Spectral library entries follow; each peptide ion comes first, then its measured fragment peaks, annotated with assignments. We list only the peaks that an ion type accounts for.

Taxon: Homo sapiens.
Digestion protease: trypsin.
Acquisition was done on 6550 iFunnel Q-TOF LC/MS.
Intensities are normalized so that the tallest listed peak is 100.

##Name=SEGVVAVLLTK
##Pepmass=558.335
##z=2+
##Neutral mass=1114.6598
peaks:
102.054   13 <immonium E>
129.104   24 <y1-18>
189.085   29 <a2>
217.081   100 <b2>
248.158   56 <y2>
274.101   72 <b3>
345.176   57 <a4>
355.158   8 <b4-18>
373.171   43 <b4>
444.244   10 <a5>
454.228   5 <b5-18>
472.241   19 <b5>
543.275   16 <b6>
549.330   27 <prec-18^2+>
573.391   13 <y5>
644.434   44 <y6>
743.503   95 <y7>
842.570   19 <y8>
899.591   34 <y9>
ID confidence: 0.99

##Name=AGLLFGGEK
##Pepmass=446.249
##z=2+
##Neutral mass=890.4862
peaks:
101.070   4 <a2>
102.055   14 <immonium E>
129.064   7 <b2>
129.102   13 <y1-18>
242.149   62 <b3>
327.237   6 <a4>
355.231   11 <b4>
382.218   18 <y7^2+>
390.199   18 <y4>
437.737   8 <prec-17^2+>
502.305   9 <b5>
537.266   100 <y5>
650.351   20 <y6>
763.431   22 <y7>
820.452   10 <y8>
ID confidence: 0.99

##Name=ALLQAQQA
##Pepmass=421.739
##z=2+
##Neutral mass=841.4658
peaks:
101.070   56 <immonium Q>
157.133   87 <a2>
185.127   100 <b2>
200.101   38 <y2-18>
201.087   29 <y2-17>
218.111   17 <y2>
298.209   37 <b3>
328.160   11 <y3-18>
355.231   12 <int LLQ>
399.195   8 <y4-18>
400.183   30 <y4-17>
417.202   9 <y4>
426.271   11 <b4>
456.220   7 <int QAQQ>
497.306   8 <b5>
545.263   27 <y5>
625.361   15 <b6>
641.314   10 <y6-17>
ID confidence: 0.99